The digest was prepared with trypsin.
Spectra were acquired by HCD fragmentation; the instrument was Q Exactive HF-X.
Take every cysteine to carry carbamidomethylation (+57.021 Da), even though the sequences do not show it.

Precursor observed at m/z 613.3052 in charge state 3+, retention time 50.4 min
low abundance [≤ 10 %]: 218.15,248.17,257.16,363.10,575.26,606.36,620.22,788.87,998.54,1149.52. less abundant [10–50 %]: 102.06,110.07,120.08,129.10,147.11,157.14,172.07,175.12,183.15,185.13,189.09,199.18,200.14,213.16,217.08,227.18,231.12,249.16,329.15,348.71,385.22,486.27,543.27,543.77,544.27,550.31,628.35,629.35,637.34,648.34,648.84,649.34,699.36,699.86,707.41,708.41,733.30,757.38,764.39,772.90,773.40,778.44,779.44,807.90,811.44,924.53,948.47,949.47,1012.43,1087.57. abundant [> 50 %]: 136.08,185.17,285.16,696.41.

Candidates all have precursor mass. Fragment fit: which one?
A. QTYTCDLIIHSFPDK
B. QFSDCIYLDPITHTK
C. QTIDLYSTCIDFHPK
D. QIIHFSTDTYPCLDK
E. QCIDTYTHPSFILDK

Candidate B: QFSDCIYLDPITHTK.

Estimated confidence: 99%
Ions assigned: imm H (110.07) | imm F (120.08) | y1-18 (129.10) | imm Y (136.08) | y1 (147.11) | y2 (248.17) | y6^2 (348.71) | int(SDC) (363.10) | y3 (385.22) | y4 (486.27) | int(PITHT) (550.31) | b5-18 (620.22) | y6 (696.41) | b6-18 (733.30) | y7 (811.44) | y8 (924.53)